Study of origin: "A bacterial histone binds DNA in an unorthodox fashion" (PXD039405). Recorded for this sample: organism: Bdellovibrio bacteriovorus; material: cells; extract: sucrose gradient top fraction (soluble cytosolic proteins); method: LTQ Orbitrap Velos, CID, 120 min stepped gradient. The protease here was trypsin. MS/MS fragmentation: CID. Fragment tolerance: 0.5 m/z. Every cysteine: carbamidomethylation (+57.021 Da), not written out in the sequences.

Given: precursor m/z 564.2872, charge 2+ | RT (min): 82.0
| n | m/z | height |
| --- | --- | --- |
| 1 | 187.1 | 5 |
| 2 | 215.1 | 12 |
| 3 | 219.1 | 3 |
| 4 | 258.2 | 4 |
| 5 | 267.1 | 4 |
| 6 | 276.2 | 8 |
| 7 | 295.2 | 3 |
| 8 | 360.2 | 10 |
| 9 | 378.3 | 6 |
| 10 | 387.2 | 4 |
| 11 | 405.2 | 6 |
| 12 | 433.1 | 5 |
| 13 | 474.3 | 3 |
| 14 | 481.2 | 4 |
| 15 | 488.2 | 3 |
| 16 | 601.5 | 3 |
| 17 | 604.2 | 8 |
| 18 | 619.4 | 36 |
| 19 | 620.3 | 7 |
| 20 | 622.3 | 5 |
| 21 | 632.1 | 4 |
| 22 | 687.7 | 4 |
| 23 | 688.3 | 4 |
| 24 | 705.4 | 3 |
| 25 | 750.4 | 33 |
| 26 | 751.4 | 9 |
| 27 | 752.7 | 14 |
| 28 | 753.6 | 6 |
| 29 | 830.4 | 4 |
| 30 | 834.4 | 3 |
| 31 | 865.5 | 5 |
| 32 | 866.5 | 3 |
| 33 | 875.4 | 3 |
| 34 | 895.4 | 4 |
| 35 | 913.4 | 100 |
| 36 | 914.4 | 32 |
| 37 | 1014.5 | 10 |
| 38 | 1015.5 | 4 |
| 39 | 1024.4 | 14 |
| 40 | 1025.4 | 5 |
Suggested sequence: LTYMLTEEK
Certainty: 0.50
Also possible: LTYMITEEK (prob. 0.50)
I/L variants: identical fragment masses.
Observed mass: 1126.560 Da
Fragment assignments (first sequence): {"913.4": "y7", "619.4": "y5", "750.4": "y6", "914.4": "y7 isotope", "215.1": "b2", "360.2": "b3-H2O", "1014.5": "y8", "751.4": "y6 isotope", "276.2": "y2", "620.3": "y5 isotope", "405.2": "y3", "378.3": "b3", "622.3": "b5", "187.1": "a2", "258.2": "y2-H2O", "1015.5": "y8 isotope", "481.2": "a4", "895.4": "y7-H2O", "387.2": "y3-H2O", "834.4": "b7-H2O", "601.5": "y5-H2O", "705.4": "b6-H2O", "488.2": "y4-H2O"}